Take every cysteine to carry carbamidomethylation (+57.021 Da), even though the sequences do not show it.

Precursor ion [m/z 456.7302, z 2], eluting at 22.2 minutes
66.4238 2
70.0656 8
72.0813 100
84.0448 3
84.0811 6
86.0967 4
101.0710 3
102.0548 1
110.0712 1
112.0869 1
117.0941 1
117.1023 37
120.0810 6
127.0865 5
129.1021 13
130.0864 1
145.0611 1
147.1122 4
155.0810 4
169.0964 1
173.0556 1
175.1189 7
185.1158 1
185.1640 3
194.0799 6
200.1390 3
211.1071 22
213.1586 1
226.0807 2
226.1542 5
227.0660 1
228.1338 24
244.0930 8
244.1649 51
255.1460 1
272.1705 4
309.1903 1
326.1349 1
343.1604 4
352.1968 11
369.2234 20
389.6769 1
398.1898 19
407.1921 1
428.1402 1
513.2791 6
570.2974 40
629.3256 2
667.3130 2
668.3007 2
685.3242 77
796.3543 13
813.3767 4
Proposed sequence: VQDGGSPPR
Posterior probability: 0.99
Competing matches: none
Molecular formula: C37H61N13O14
Calculated mass: 911.4461 Da
Cleavages seen: 7 of 8
Observed mass: 911.446 Da
Labelled peaks:
  72.08 imm(V)
  685.32 y7
  570.30 y6
  228.13 b2
  211.11 b2-NH3
  369.22 y3
  398.19 y8-H2O++
  796.35 y8-NH3
  352.20 y3-NH3
  70.07 imm(P)
  244.09 int. QD
  175.12 y1
  513.28 y5
  813.38 y8
  343.16 b3
  272.17 y2
  101.07 imm(Q)
  84.04 imm(Q-NH3)
  200.14 a2
  667.31 y7-H2O
  668.30 y7-NH3
  173.06 int. DG
  407.19 y8++
  112.09 imm(R-NH3)
  255.15 y2-NH3
  145.06 int. GS
  326.13 b3-NH3

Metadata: Species listed for the study: Macaca mulatta and Rattus norvegicus. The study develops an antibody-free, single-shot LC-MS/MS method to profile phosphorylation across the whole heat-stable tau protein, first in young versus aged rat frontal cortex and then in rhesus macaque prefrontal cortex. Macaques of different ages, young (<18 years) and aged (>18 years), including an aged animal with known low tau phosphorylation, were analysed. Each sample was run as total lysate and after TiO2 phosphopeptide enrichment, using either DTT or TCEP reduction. Recorded for this sample: material: dorsolateral prefrontal cortex; time: 19.5 years of age; age group: aged, low tau phosphorylation; extract: heat-stable fraction, total lysate (unenriched). Proteolytic enzyme: trypsin. What were the spectra measured on? Q Exactive.